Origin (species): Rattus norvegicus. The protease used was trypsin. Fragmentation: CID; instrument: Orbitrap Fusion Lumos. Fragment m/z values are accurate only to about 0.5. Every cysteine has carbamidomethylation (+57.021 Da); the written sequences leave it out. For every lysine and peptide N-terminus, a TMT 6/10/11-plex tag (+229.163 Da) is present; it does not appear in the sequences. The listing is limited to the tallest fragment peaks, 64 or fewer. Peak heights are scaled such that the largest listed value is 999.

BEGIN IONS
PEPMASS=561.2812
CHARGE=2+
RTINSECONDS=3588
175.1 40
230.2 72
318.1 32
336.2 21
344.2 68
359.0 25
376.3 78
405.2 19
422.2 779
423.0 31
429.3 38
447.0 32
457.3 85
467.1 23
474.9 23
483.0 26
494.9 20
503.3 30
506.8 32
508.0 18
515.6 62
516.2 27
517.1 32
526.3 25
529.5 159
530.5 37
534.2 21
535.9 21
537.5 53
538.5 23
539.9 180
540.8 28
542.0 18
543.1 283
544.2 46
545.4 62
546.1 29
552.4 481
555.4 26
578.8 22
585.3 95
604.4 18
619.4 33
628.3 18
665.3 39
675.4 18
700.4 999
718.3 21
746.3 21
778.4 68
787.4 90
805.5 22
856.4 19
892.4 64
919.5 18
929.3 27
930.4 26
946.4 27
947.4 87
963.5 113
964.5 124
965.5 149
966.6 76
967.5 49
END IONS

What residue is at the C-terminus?
R (arginine).

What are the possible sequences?
* NLQDSCR - 99%

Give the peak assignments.
175.1 -> y1, 318.1 -> y2-NH3, 344.2 -> b1, 405.2 -> y3-NH3, 422.2 -> y3, 423.0 -> y3 iso1, 429.3 -> a2, 457.3 -> b2, 552.4 -> prec-H2O++, 585.3 -> b3, 665.3 -> y5, 700.4 -> b4, 778.4 -> y6, 787.4 -> b5, 947.4 -> b6